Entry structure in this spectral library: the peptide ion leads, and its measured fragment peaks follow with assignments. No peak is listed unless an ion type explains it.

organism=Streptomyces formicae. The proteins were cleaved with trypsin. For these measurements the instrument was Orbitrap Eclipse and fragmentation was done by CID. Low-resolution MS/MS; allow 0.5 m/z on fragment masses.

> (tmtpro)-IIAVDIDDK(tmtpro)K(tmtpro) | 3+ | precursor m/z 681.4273
418.3 35 b1
442.4 95 y2 2+
451.3 27 y1
499.9 96 y3 2+
531.4 18 b2
602.4 15 b3
613.9 100 y5 2+
671.2 13 y6 2+
701.5 13 b4
720.9 12 y7 2+
756.5 29 y8 2+
796.5 18 b9 2+
813.0 62 y9 2+
816.5 64 b5
817.5 16 b5 M+1
1044.6 41 b7
1045.5 15 b7 M+1
1159.7 41 b8
1160.6 15 b8 M+1
Match confidence: 0.99

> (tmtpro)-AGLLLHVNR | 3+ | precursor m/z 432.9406
263.2 85 y4 2+
289.1 14 y2
319.8 44 y5 2+
376.3 24 y6 2+ or b1
388.2 68 y3
389.2 9 y3 M+1
455.3 39 b6 2+
504.8 11 b7 2+
525.3 100 y4
526.3 21 y4 M+1
546.3 71 b3
547.3 9 b3 M+1
638.4 37 y5
639.3 7 y5 M+1
659.4 85 b4
660.4 19 b4 M+1
772.5 52 b5
773.6 9 b5 M+1
Match confidence: 0.99